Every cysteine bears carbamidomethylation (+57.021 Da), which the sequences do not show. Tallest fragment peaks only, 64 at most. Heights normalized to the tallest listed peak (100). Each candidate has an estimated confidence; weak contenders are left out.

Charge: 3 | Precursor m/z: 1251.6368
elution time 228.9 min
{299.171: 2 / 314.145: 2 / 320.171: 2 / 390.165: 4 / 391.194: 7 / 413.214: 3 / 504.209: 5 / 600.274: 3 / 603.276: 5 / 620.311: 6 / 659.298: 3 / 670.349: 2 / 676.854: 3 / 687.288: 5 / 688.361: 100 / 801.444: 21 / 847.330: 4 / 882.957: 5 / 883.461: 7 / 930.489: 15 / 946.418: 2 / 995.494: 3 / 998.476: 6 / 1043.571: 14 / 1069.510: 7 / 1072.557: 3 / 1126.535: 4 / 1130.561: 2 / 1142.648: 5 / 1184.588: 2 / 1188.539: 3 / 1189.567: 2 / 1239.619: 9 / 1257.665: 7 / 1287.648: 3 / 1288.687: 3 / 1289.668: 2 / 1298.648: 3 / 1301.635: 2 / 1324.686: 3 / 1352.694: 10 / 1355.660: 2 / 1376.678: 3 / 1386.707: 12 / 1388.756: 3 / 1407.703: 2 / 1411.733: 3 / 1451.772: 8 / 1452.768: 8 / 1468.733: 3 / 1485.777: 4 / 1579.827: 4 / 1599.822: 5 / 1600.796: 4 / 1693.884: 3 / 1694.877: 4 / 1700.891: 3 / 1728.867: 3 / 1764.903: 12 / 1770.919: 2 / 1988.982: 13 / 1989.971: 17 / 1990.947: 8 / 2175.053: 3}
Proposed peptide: YRGM[Oxidation]YPTLAGLIVQNAPYDKVEDVLEIPSLSER
How sure: fairly high, 90%
Modifications: oxidation on M4
Precursor mass error: -6.5 ppm
Explained intensity: 70%
Precursor neutral mass: 3751.889 Da
Order not shown by the fragments: Y1-R2, G3-Y5, P6-L8, P17-K20, P28-L30, S31-R33
Ion assignments:
| m/z | ion |
|---|---|
| 314.145 | internal QNA |
| 320.171 | b2+ |
| 391.194 | y3+ |
| 413.214 | internal VQNA |
| 620.311 | b11++ |
| 659.298 | a5+ |
| 670.349 | y6-H2O+ |
| 676.854 | b12++ |
| 687.288 | b5+ |
| 688.361 | y6+ |
| 801.444 | y7+ |
| 882.957 | b16++ |
| 883.461 | b16++ iso1 |
| 930.489 | y8+ |
| 998.476 | b8+ |
| 1043.571 | y9+ |
| 1069.510 | b9+ |
| 1126.535 | b10+ |
| 1142.648 | y10+ |
| 1239.619 | b11+ |
| 1257.665 | y11+ |
| 1352.694 | b12+ |
| 1386.707 | y12+ |
| 1451.772 | b13+ |
| 1452.768 | b13+ iso1 |
| 1485.777 | y13+ |
| 1579.827 | b14+ |
| 1693.884 | b15+ |
| 1694.877 | b15+ iso1 |
| 1764.903 | b16+ |

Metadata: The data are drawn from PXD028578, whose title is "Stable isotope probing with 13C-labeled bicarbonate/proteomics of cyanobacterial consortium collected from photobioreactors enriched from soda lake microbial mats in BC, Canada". The sample comes from Phormidium sp. OSCR. The sample: material: cell pellet; treatment: 13C-bicarbonate (2% 13C); setting: stirred photobioreactor, 16:8 h light:dark. Enzyme used for proteolysis: trypsin. MS2 spectra: HCD, acquired on Q Exactive.